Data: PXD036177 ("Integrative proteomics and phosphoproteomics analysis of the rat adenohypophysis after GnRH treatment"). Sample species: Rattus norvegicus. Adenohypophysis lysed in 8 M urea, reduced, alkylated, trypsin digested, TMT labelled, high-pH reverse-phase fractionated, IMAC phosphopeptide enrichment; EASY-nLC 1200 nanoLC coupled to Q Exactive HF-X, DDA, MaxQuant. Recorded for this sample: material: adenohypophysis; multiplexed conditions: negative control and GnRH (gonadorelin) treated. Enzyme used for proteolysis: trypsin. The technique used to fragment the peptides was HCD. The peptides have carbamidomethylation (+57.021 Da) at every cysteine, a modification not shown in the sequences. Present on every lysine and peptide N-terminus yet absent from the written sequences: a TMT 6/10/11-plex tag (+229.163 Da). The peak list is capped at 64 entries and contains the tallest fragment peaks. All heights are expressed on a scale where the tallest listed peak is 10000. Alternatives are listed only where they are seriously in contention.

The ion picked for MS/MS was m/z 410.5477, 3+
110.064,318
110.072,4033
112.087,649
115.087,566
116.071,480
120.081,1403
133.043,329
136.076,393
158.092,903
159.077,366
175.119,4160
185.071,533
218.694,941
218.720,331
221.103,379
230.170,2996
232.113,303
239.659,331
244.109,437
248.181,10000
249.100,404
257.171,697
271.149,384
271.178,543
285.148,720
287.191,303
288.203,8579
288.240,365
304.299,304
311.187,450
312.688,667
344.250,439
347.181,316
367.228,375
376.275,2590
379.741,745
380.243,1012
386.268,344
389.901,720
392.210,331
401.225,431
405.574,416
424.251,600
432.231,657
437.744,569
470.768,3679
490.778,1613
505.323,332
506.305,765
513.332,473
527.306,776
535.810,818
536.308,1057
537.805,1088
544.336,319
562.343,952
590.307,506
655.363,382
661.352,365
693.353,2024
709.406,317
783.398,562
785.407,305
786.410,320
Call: SDHAAACLR (95%)
Monoisotopic mass: 1228.6185 Da
Explained intensity: 39%
Cleavages seen: 5 of 8
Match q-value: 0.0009
Organism: Rattus norvegicus
Identified fragments: 110.072 Imm-H | 112.087 Imm-R-NH3 | 133.043 Imm-C(cam) | 158.092 y1-NH3+ | 175.119 y1+ | 230.170 whole tag | 271.178 y2-NH3+ | 285.148 b3++ | 288.203 y2+ | 347.181 b5-H2O++ | 432.231 b2+ | 590.307 y5+ | 661.352 y6+ | 693.353 b5-H2O+